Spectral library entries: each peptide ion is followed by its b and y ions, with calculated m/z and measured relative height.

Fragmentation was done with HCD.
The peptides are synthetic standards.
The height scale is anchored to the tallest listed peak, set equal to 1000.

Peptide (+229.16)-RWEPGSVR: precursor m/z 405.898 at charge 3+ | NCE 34
175.119 | 360 = y1
193.639 | 140 = b1^2+
258.150 | 290 = y5^2+
274.187 | 30 = y2
286.679 | 50 = b2^2+
351.200 | 680 = b3^2+
361.219 | 70 = y3
386.271 | 90 = b1
399.727 | 30 = b4^2+
418.241 | 320 = y4
428.237 | 110 = b5^2+
471.753 | 430 = b6^2+
515.294 | 1000 = y5
521.288 | 140 = b7^2+
572.351 | 10 = b2
644.336 | 40 = y6
701.393 | 10 = b3
830.416 | 40 = y7
942.500 | 30 = b6

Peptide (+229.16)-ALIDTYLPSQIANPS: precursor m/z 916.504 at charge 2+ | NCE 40
203.103 | 1000 = y2
301.207 | 250 = b1
317.146 | 70 = y3
414.291 | 440 = b2
527.375 | 300 = b3
642.402 | 860 = b4
743.450 | 800 = b5
906.513 | 940 = b6
1019.597 | 640 = b7
1203.682 | 20 = b9
1331.741 | 20 = b10

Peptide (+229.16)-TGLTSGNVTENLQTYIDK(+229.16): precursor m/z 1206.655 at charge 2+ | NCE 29
331.218 | 120 = b1
376.276 | 1000 = y1
388.239 | 60 = b2
491.303 | 280 = y2
501.323 | 190 = b3
602.371 | 170 = b4
604.387 | 210 = y3
689.403 | 120 = b5
746.425 | 80 = b6
767.450 | 200 = y4
860.468 | 220 = b7
868.498 | 270 = y5
959.536 | 300 = b8
996.556 | 200 = y6
1041.549 | 30 = y17^2+
1060.584 | 140 = b9
1109.640 | 110 = y7
1189.626 | 280 = b10
1223.683 | 220 = y8
1303.669 | 190 = b11
1352.726 | 100 = y9
1416.753 | 160 = b12
1453.774 | 250 = y10
1544.812 | 150 = b13
1552.842 | 80 = y11
1645.859 | 90 = b14
1666.885 | 40 = y12
1723.906 | 90 = y13
1808.923 | 80 = b15
1810.938 | 80 = y14
1911.986 | 100 = y15
1922.007 | 70 = b16

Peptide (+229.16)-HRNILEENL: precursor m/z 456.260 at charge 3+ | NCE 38
132.102 | 220 = y1
184.118 | 20 = b1^2+
246.145 | 20 = y2
262.169 | 60 = b2^2+
319.190 | 380 = b3^2+
375.732 | 620 = b4^2+
432.274 | 650 = b5^2+
496.796 | 1000 = b6^2+
523.330 | 10 = b2
561.317 | 520 = b7^2+
618.338 | 310 = b8^2+
637.373 | 10 = b3
750.457 | 30 = b4
863.541 | 20 = b5
992.584 | 30 = b6
1121.626 | 10 = b7

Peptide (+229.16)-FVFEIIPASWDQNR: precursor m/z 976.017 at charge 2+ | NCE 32
175.119 | 130 = y1
289.162 | 30 = y2
377.239 | 610 = b1
417.220 | 670 = y3
476.307 | 580 = b2
532.247 | 50 = y4
623.375 | 250 = b3
718.327 | 30 = y5
752.418 | 690 = b4
805.359 | 50 = y6
865.502 | 780 = b5
876.396 | 40 = y7
973.449 | 1000 = y8
978.586 | 790 = b6
1075.639 | 10 = b7
1086.533 | 340 = y9
1146.676 | 50 = b8
1199.617 | 260 = y10
1233.708 | 30 = b9
1328.659 | 180 = y11
1475.728 | 390 = y12
1534.814 | 90 = b11
1574.796 | 190 = y13
1776.916 | 30 = b13

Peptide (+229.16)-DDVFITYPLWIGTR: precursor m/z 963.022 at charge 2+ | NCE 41
175.119 | 180 = y1
276.167 | 30 = y2
333.188 | 80 = y3
345.197 | 240 = b1
446.272 | 70 = y4
460.224 | 1000 = b2
559.292 | 340 = b3
632.352 | 50 = y5
706.361 | 350 = b4
745.436 | 10 = y6
819.445 | 120 = b5
842.488 | 110 = y7
920.493 | 100 = b6
1005.552 | 40 = y8
1083.556 | 50 = b7
1106.599 | 70 = y9
1219.683 | 30 = y10
1293.693 | 10 = b9
1366.752 | 30 = y11
1465.820 | 30 = y12

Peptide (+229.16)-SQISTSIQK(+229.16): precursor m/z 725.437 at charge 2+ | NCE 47
317.202 | 660 = b1
376.276 | 390 = y1
445.261 | 1000 = b2
504.334 | 290 = y2
558.345 | 290 = b3
617.418 | 110 = y3
645.377 | 230 = b4
704.450 | 90 = y4
746.425 | 150 = b5
833.457 | 180 = b6
892.530 | 70 = y6
946.541 | 30 = b7
1005.614 | 20 = y7
1074.599 | 20 = b8

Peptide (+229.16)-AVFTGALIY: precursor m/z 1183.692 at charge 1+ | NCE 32
301.207 | 230 = b1
400.276 | 390 = b2
547.344 | 360 = b3
648.392 | 280 = b4
705.413 | 440 = b5
776.450 | 1000 = b6
889.534 | 900 = b7
1002.619 | 340 = b8

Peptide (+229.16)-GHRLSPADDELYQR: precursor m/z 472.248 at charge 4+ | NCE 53
175.119 | 1000 = y1
194.122 | 30 = b3^3+
212.629 | 60 = b2^2+
231.817 | 10 = b4^3+
233.624 | 10 = y3^2+
260.827 | 20 = b5^3+
287.192 | 200 = b1
290.679 | 430 = b3^2+
303.178 | 510 = y2
347.222 | 90 = b4^2+
390.738 | 320 = b5^2+
424.251 | 260 = b2
439.264 | 40 = b6^2+
466.241 | 710 = y3
474.782 | 70 = b7^2+
532.296 | 170 = b8^2+
579.325 | 170 = y4
589.809 | 90 = b9^2+
1063.585 | 10 = b8

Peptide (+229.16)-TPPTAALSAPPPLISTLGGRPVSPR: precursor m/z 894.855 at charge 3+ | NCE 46
175.119 | 470 = y1
272.172 | 250 = y2
331.218 | 1000 = b1
359.204 | 150 = y3
384.726 | 180 = y7^2+
413.238 | 20 = y8^2+
428.271 | 50 = b2
469.780 | 30 = y9^2+
525.323 | 20 = b3
555.325 | 550 = y5
563.820 | 40 = y11^2+
626.371 | 370 = b4
676.904 | 20 = y13^2+
697.408 | 810 = b5
711.426 | 70 = y6
725.430 | 270 = y14^2+
768.448 | 930 = y7
773.957 | 480 = y15^2+
822.482 | 290 = y16^2+
825.469 | 70 = y8
881.529 | 150 = b7
901.518 | 40 = y18^2+
938.553 | 60 = y9
958.059 | 20 = y19^2+
968.561 | 210 = b8
993.578 | 60 = y20^2+
1039.601 | 130 = y10
1126.633 | 90 = y11
1239.717 | 40 = y12
1352.801 | 40 = y13
1449.854 | 70 = y14
1546.906 | 70 = y15
1643.959 | 30 = y16

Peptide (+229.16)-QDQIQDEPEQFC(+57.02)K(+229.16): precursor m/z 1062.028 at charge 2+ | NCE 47
358.229 | 370 = b1
376.276 | 160 = y1
473.256 | 1000 = b2
536.306 | 130 = y2
601.314 | 350 = b3
683.375 | 60 = y3
714.398 | 60 = b4
811.433 | 20 = y4
842.457 | 30 = b5
940.476 | 30 = y5
957.484 | 80 = b6
1037.529 | 20 = y6
1086.526 | 10 = b7

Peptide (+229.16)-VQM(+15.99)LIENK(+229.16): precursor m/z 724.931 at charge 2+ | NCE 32
329.239 | 1000 = b1
376.276 | 340 = y1
457.297 | 390 = b2
490.319 | 500 = y2
604.333 | 100 = b3
619.361 | 500 = y3
717.417 | 470 = b4
732.445 | 360 = y4
830.501 | 170 = b5
845.529 | 260 = y5
959.543 | 140 = b6
992.565 | 60 = y6
1073.586 | 70 = b7
1120.623 | 170 = y7

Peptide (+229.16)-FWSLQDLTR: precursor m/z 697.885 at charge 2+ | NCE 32
175.119 | 390 = y1
276.167 | 50 = y2
373.214 | 40 = y6^2+
377.239 | 540 = b1
389.251 | 1000 = y3
504.278 | 60 = y4
563.318 | 200 = b2
632.336 | 100 = y5
650.350 | 210 = b3
745.420 | 110 = y6
763.434 | 220 = b4
832.452 | 270 = y7
891.493 | 130 = b5
1006.520 | 990 = b6
1018.532 | 530 = y8
1119.604 | 160 = b7
1220.651 | 160 = b8